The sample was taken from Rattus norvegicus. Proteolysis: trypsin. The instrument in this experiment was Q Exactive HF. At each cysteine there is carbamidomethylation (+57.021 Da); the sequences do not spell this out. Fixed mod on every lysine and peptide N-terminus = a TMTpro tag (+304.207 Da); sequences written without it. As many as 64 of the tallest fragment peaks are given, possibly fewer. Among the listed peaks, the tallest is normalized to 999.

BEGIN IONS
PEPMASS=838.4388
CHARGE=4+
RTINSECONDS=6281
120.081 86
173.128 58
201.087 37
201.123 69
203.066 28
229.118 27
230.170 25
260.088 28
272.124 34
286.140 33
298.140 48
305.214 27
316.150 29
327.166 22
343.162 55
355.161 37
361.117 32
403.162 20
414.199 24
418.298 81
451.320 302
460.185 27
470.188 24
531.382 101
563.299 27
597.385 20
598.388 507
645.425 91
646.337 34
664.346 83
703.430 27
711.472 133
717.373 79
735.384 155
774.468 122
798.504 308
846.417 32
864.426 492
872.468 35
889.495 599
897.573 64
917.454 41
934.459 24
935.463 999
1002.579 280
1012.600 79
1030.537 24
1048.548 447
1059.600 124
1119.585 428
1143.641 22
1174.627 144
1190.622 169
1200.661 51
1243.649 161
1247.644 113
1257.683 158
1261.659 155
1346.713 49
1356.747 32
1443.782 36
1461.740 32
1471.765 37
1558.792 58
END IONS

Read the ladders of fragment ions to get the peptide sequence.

Precursor neutral mass is 3349.726 Da (m/z 838.4388, charge state 4+).

Here is the y series, read from the C-terminus and starting from water plus a proton (19.018):
y1 451.320: +432.302 = K(+304.21)
y2 598.388: +147.068 = F
y3 711.472: +113.084 = L/I
y4 798.504: +87.032 = S
y5 897.573: +99.069 = V
y6 1012.600: +115.027 = D
y7 1143.641: +131.041 = M
y8 1200.661: +57.020 = G
y9 1257.683: +57.022 = G
y10 1356.747: +99.064 = V
y11 1443.782: +87.035 = S
From the last y ion to the whole peptide (MH+): 1906.95 = residues left unassigned

b-ion series, N-terminus onward, starting at 1.007 (a proton):
b2 563.299: +562.292 = maybe E + E, after taking off the terminal +304.21
b3 664.346: +101.047 = T
b4 735.384: +71.038 = A
b5 864.426: +129.042 = E
b6 935.463: +71.037 = A
b7 1048.548: +113.085 = L/I
b8 1119.585: +71.037 = A
b9 1190.622: +71.037 = A
b10 1247.644: +57.022 = G
b11 1346.713: +99.069 = V
b12 1461.740: +115.027 = D

Joining the ladders at b 1461.740 and y 1443.782: 446.22 = residues left unassigned

So far the sequence reads [562.292]TAEALAAGVD[446.22]SVGGMDVSLFK, with masses in place of the unread parts. I and L are not distinguished.

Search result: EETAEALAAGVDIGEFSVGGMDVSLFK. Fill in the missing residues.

(+304.21)-EE weighs 562.292, for the gap of 562.292.
IGEF weighs 446.217, for the gap of 446.22.
Total: 3349.725 Da calculated, 3349.726 Da from the precursor.

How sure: secure
Peak annotations:
120.081,immonium F
173.128,internal-SL-CO
201.087,internal-AE
201.123,internal-SL
229.118,internal-DI
272.124,internal-AEA
286.140,internal-DIG
305.214,intact tag
343.162,internal-AGVD
361.117,internal-GGMD
403.162,internal-GMDV
451.320,y1
563.299,b2
598.388,y2
646.337,b3-H2O
664.346,b3
711.472,y3
717.373,b4-H2O
735.384,b4
798.504,y4
846.417,b5-H2O
864.426,b5
897.573,y5
917.454,b6-H2O
935.463,b6
1012.600,y6
1030.537,b7-H2O
1048.548,b7
1119.585,b8
1143.641,y7
1190.622,b9
1200.661,y8
1247.644,b10
1257.683,y9
1346.713,b11
1356.747,y10
1443.782,y11
1461.740,b12